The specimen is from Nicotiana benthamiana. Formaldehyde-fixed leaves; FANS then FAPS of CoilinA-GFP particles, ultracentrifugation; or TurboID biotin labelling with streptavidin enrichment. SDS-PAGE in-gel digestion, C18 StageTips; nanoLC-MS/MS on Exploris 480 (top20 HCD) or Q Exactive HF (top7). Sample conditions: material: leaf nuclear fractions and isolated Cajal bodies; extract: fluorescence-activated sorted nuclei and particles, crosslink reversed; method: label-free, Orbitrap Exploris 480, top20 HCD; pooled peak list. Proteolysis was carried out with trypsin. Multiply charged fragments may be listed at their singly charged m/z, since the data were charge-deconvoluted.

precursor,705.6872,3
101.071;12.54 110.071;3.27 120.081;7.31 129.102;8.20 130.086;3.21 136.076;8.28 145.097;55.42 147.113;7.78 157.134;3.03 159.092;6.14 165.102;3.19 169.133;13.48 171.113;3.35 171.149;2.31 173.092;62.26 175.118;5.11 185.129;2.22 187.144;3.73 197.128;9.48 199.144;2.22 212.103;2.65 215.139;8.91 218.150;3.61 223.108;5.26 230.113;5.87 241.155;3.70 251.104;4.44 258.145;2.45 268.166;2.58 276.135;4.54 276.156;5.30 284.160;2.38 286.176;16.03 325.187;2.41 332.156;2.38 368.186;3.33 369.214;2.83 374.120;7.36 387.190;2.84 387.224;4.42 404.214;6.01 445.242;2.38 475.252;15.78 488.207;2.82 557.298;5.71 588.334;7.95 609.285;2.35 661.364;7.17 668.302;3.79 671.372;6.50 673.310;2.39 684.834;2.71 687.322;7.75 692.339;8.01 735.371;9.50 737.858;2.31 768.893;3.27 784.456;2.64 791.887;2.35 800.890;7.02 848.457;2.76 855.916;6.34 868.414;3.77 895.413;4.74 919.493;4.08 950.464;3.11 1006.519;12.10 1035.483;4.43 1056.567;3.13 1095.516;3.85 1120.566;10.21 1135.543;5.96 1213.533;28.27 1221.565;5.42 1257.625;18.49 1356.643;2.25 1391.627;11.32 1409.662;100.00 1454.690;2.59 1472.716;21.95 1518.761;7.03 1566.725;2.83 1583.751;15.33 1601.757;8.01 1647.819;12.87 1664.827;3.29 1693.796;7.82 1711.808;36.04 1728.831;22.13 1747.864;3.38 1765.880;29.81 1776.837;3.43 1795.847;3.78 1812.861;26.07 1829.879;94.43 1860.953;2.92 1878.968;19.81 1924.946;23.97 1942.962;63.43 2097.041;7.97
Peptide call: TALTQQSQHNSALM(ox)IAQEK
How sure: very high, 99%
Chemical formula: C87H147N27O32S
Calculated mass: 2114.0426 Da
Share of listed intensity explained: 66%
Bonds covered: 16 of 18
Order taken from the database: T1-A2, S7-Q8
Annotated peaks:
1829.879	y16
1942.962	y17
173.092	b2
145.097	a2
1711.808	y15-NH3
1765.880	y16-CH4SO
1812.861	y16-NH3
1924.946	y17-H2O
1728.831	y15
1472.716	y13
1878.968	y17-CH4SO
1257.625	y11
286.176	b3
475.252	y4
1583.751	y14-NH3
101.071	immonium Q
1006.519	y9
1120.566	y10
735.371	y6
197.128	int. LT-H2O
215.139	int. LT
129.102	y1-H2O
588.334	y5
147.113	y1
800.890	y14^2+
671.372	y6-CH4SO
855.916	y15-H2O^2+
404.214	y3
230.113	int. TQ
276.156	y2
387.224	b4
919.493	y8
187.144	int. LT-CO
368.186	y6^2+
1664.827	y15-CH4SO
110.071	immonium H
768.893	y14-CH4SO^2+
130.086	y1-NH3
1056.567	y10-CH4SO
157.134	int. AL-CO
387.190	y3-NH3
369.214	b4-H2O
848.457	y7
684.834	y12-NH3^2+
212.103	int. TQ-H2O
784.456	y7-CH4SO
268.166	b3-H2O
258.145	y2-H2O
791.887	y14-H2O^2+
185.129	int. AL